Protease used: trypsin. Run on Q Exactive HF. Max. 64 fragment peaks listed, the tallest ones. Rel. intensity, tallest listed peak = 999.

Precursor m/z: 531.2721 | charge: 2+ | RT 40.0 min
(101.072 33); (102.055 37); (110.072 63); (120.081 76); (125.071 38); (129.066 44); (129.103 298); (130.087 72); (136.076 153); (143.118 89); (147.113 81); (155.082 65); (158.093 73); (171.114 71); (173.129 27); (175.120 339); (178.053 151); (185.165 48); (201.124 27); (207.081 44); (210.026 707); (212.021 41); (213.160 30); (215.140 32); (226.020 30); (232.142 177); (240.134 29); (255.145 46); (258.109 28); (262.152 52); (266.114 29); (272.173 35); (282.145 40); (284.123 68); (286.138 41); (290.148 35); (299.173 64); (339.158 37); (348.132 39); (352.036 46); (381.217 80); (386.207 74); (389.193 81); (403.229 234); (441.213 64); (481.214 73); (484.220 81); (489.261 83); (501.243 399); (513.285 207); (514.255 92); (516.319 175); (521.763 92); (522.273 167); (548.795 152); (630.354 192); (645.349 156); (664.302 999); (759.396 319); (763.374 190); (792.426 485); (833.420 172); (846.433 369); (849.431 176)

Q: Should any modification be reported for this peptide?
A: Nope.

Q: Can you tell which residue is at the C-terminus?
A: Residue: arginine (R).

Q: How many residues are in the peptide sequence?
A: 10 residues long.

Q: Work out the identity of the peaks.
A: y1 +R (175.120) | y2 +G (232.142) | y5 +GPD (501.243) | y6 +Y (664.302) | y7 +V (763.374) | b3 +QGL (299.173) | y5-NH3 (484.220) | b3-NH3 (282.145) | b4-NH3 (381.217) | a1 (101.072) | a2 (158.093) | p-H2O++ (522.273) | immonium Y (136.076)

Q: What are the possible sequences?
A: QGLVYGPDGR [high, 99%]